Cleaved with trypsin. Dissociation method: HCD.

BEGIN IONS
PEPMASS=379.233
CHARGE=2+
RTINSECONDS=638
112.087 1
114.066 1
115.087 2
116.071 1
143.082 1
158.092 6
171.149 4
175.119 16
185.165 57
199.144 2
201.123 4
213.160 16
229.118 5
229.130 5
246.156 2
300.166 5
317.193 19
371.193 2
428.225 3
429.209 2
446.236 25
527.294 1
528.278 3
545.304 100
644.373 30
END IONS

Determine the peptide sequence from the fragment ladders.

The precursor sits at m/z 379.233 with charge 2+, so the neutral mass is 756.451 Da.

y series, C-terminal residue first, counted from water plus a proton (19.018):
y1 175.119: +156.101 = R
y2 246.156: +71.037 = A
y3 317.193: +71.037 = A
y4 446.236: +129.043 = E
y5 545.304: +99.068 = V
y6 644.373: +99.069 = V
The whole peptide (MH+) lies 113.09 above the last y ion, matching L/I

Answer: the peptide is IVVEAAR, with calculated mass 756.449 Da. The mass differences alone cannot distinguish L from I.

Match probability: 99%
Labelled peaks:
* 545.304 = y(5)+
* 185.165 = a(2)+
* 644.373 = y(6)+
* 446.236 = y(4)+
* 317.193 = y(3)+
* 213.160 = b(2)+
* 175.119 = y(1)+
* 158.092 = y(1)-NH3+
* 229.118 = internal VE
* 300.166 = y(3)-NH3+
* 229.130 = y(2)-NH3+
* 171.149 = internal VV-CO
* 201.123 = internal VE-CO
* 528.278 = y(5)-NH3+
* 428.225 = y(4)-H2O+
* 429.209 = y(4)-NH3+
* 115.087 = internal AA-CO
* 199.144 = internal VV
* 246.156 = y(2)+
* 371.193 = internal VEAA
* 112.087 = immonium R-NH3
* 143.082 = internal AA
* 527.294 = y(5)-H2O+